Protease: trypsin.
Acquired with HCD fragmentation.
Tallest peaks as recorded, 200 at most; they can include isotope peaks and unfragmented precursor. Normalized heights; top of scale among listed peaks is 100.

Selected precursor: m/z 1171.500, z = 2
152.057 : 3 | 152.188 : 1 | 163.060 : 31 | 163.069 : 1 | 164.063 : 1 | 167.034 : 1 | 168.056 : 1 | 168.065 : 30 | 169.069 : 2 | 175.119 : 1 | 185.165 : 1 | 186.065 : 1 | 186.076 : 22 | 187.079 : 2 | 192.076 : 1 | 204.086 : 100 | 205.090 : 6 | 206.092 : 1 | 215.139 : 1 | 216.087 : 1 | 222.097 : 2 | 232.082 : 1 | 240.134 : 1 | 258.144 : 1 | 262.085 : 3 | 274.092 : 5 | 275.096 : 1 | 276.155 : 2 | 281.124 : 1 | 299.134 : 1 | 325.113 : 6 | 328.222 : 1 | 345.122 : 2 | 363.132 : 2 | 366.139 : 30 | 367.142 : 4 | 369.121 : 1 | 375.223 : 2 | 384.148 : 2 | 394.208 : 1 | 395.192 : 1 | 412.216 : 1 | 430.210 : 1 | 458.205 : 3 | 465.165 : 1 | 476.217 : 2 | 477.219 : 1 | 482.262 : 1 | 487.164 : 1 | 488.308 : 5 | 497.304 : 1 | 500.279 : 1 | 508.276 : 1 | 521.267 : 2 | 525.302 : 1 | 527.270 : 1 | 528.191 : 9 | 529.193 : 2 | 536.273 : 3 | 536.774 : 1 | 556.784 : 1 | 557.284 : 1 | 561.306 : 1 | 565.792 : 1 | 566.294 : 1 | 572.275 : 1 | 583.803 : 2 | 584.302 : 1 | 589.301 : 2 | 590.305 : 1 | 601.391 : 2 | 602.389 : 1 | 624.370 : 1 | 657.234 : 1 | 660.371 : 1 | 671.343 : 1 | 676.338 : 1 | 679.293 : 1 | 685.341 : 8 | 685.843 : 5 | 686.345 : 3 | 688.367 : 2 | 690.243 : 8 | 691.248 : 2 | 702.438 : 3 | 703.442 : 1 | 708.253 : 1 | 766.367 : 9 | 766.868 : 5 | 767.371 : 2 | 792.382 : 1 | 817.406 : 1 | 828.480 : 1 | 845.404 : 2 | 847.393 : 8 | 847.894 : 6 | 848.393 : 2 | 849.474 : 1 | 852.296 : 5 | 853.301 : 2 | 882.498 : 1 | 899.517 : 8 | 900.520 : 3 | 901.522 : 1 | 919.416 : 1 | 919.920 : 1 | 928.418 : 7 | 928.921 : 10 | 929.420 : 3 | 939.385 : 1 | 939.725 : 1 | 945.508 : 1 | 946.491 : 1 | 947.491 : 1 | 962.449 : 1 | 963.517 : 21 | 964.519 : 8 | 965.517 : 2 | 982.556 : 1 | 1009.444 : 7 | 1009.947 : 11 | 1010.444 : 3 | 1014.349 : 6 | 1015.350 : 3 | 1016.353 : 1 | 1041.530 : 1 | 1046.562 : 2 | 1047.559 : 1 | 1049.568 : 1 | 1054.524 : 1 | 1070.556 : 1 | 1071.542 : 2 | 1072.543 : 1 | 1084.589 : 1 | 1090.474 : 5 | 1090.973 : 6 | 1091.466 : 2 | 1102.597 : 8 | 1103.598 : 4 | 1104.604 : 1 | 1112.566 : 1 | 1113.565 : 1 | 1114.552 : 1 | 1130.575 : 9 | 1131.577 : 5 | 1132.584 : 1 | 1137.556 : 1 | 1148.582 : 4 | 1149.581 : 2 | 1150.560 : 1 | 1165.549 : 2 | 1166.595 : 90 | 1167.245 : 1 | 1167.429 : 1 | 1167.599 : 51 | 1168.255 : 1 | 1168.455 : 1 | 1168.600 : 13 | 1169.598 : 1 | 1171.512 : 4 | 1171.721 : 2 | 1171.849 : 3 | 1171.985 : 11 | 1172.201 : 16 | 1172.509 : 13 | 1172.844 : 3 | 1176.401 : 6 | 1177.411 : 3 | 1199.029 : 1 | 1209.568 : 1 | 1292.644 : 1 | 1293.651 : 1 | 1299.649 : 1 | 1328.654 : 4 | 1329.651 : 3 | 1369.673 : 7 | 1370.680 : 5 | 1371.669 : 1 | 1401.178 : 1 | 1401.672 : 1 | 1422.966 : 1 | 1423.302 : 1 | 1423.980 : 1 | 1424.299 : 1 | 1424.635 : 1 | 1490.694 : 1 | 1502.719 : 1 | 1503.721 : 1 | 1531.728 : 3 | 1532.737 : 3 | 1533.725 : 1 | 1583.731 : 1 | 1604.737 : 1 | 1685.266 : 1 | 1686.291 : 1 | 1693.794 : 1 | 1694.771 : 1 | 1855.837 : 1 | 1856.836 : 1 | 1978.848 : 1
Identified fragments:
204.09 → HexNAc oxonium
1166.60 → Y1
1167.60 → Y1 isotope
168.07 → HexNAc-2H2O oxonium
366.14 → HexHexNAc oxonium
186.08 → HexNAc-H2O oxonium
963.52 → Y0
1168.60 → Y1 2nd isotope
928.92 → Y5²⁺ isotope
766.37 → Y3²⁺
528.19 → Hex2HexNAc oxonium
685.34 → Y2²⁺
964.52 → Y0 isotope
847.39 → Y4²⁺
928.42 → Y5²⁺
1369.67 → Y2
847.89 → Y4²⁺ isotope
205.09 → HexNAc oxonium isotope
488.31 → y4
685.84 → Y2²⁺ isotope
766.87 → Y3²⁺ isotope
1370.68 → Y2 isotope
367.14 → HexHexNAc oxonium isotope
458.21 → b4-H2O
262.09 → b2
929.42 → Y5²⁺ 2nd isotope
1531.73 → Y3
702.44 → y6
686.35 → Y2²⁺ 2nd isotope
1532.74 → Y3 isotope
589.30 → b5
375.22 → y3
583.80 → Y1²⁺
345.12 → b3-H2O
476.22 → b4
767.37 → Y3²⁺ 2nd isotope
276.16 → y2
363.13 → b3
965.52 → Y0 2nd isotope
187.08 → HexNAc-H2O oxonium isotope
169.07 → HexNAc-2H2O oxonium isotope
529.19 → Hex2HexNAc oxonium isotope
601.39 → y5
688.37 → b6
848.39 → Y4²⁺ 2nd isotope
1169.60 → Y1 3rd isotope
525.30 → b5-CH4SO
258.14 → y2-H2O
482.26 → Y0²⁺
817.41 → b7
703.44 → y6 isotope
412.22 → b4-CH4SO
624.37 → b6-CH4SO
206.09 → HexNAc oxonium 2nd isotope
660.37 → a6
561.31 → a5
328.22 → internal TLL
590.31 → b5 isotope
602.39 → y5 isotope
215.14 → internal TL
584.30 → Y1²⁺ isotope
299.13 → b3-CH4SO
477.22 → b4 isotope
Possible peptides:
1. N(HexNAc2Hex6)M(ox)TLLVEK, probability 90%
Modifications: an N-glycan of composition HexNAc2Hex6 on N1 and oxidation on M2
Chemical formula: C93H160N12O54S
Matched intensity: 63%
Bonds covered: 6 of 7
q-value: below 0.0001
Precursor neutral mass: 2340.985 Da
Order not fixed by the main ion series: N1-M2